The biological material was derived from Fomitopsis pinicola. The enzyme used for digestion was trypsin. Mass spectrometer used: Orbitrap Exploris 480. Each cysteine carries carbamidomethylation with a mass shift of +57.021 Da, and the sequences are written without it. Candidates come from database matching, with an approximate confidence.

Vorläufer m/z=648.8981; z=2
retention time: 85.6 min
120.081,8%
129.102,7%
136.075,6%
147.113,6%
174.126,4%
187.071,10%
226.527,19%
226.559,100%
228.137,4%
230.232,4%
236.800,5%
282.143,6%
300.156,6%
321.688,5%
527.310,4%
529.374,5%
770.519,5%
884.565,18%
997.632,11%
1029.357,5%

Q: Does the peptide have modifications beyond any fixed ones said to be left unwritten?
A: No, none.

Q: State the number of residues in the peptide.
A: Residue count: 12.

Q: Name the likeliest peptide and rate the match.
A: EGIINQLGLVLK
Confidence in the match: 99%

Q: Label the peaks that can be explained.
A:
* 129.102 = y1-H2O
* 147.113 = y1
* 187.071 = b2
* 282.143 = b3-H2O
* 300.156 = b3
* 529.374 = y5
* 770.519 = y7
* 884.565 = y8
* 997.632 = y9

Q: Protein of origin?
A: DUF2433 domain-containing protein (DAEQUDRAFT_767517, A0A165NHZ5, Daedalea quercina), residues 251 to 262; number of other genes with the same peptide: 1.

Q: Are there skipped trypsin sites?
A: Zero.

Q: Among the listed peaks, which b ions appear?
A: b2 and b3.

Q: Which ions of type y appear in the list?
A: y1, y5, y7, y8 and y9.